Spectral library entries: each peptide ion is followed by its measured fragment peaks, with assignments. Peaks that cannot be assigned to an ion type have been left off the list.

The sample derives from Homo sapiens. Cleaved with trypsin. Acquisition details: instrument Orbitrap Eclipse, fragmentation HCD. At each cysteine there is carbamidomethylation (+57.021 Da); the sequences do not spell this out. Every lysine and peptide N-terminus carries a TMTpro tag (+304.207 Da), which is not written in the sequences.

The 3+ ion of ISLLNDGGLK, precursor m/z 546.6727
228.133 = 0.05 int. LN
230.076 = 0.11 int. ND
305.213 = 0.14 intact tag
343.160 = 0.05 int. LND
390.302 = 0.06 a1
418.297 = 0.24 b1
451.318 = 1.00 y1
487.318 = 0.12 b2-H2O
505.329 = 0.26 b2
564.402 = 0.15 y2
590.417 = 0.07 a3
600.401 = 0.15 b3-H2O
618.412 = 0.59 b3
621.423 = 0.11 y3
678.444 = 0.19 y4
731.496 = 0.31 b4
793.470 = 0.08 y5
845.537 = 0.07 b5
960.563 = 0.03 b6
1057.583 = 0.04 b8-NH3
1074.607 = 0.10 b8
Reliability: 99%

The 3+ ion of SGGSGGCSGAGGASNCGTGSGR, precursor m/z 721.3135
376.192 = 0.38 y4
506.286 = 0.28 b3
534.261 = 0.57 y6
593.320 = 0.40 b4
650.341 = 0.38 b5
689.353 = 0.55 b6-H2O
694.289 = 0.24 y7
707.361 = 0.77 b6
867.393 = 0.25 b7
895.366 = 0.55 y9
1023.420 = 0.23 y11
1080.445 = 1.00 y12
1151.479 = 0.28 y13
1208.505 = 0.24 y14
Reliability: 99%

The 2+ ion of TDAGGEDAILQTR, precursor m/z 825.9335
158.092 = 0.06 y1-NH3
175.118 = 0.20 y1
242.149 = 0.06 int. LQ
259.139 = 0.08 y2-NH3
276.166 = 0.07 y2
305.214 = 0.07 intact tag
359.119 = 0.05 int. GGED
387.198 = 0.07 y3-NH3
404.224 = 0.07 y3
406.261 = 0.10 b1
500.281 = 0.05 y4-NH3
517.308 = 0.08 y4
521.288 = 0.20 b2
592.325 = 0.10 b3
630.393 = 0.05 y5
649.346 = 0.08 b4
701.429 = 1.00 y6
706.368 = 0.07 b5
816.456 = 0.16 y7
950.436 = 0.24 b7
1021.473 = 0.22 b8
1059.541 = 0.12 y10
1130.577 = 0.79 y11
1134.557 = 0.09 b9
1245.605 = 0.11 y12
Reliability: 99%

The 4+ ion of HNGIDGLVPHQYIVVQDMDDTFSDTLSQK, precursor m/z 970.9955
110.071 = 0.23 H immonium
120.080 = 0.50 F immonium
217.081 = 0.18 int. DT
235.118 = 0.26 int. PH
305.213 = 0.31 intact tag
363.176 = 0.17 int. PHQ
442.271 = 0.26 b1
449.737 = 0.36 b6^2+
451.318 = 1.00 y1
506.279 = 0.19 b7^2+
556.314 = 0.16 b2
562.351 = 0.16 y2-NH3
579.376 = 0.29 y2
666.408 = 0.80 y3
736.897 = 0.21 b11^2+
737.399 = 0.32 b11^2+ isotope
738.390 = 0.17 int. PHQYIV
779.491 = 0.21 y4
818.429 = 0.17 b12^2+
841.446 = 0.21 b5
874.969 = 0.21 b13^2+
924.505 = 0.22 b14^2+
925.004 = 0.36 b14^2+ isotope
983.556 = 0.16 a7
1011.552 = 0.24 b7
1110.617 = 0.76 b8
Reliability: 99%

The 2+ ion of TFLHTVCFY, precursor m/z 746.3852
110.071 = 0.43 H immonium
120.081 = 0.08 F immonium
182.081 = 0.03 y1
221.103 = 0.10 int. HT-H2O
239.113 = 0.06 int. HT
260.106 = 0.03 int. VC
280.111 = 0.24 int. CF-CO
305.214 = 0.03 intact tag
308.106 = 0.06 int. CF
329.149 = 0.05 y2
361.154 = 0.02 int. TVC
402.240 = 0.44 b4^2+
406.262 = 0.16 b1
443.758 = 0.73 b5-H2O^2+
452.764 = 0.39 b5^2+
493.293 = 0.06 b6-H2O^2+
525.335 = 0.07 a2
535.319 = 0.05 b2-H2O
553.330 = 0.47 b2
582.313 = 0.04 b7^2+
638.419 = 0.15 a3
666.414 = 1.00 b3
775.477 = 0.06 a4
803.472 = 0.10 b4
886.509 = 0.03 b5-H2O
Reliability: 99%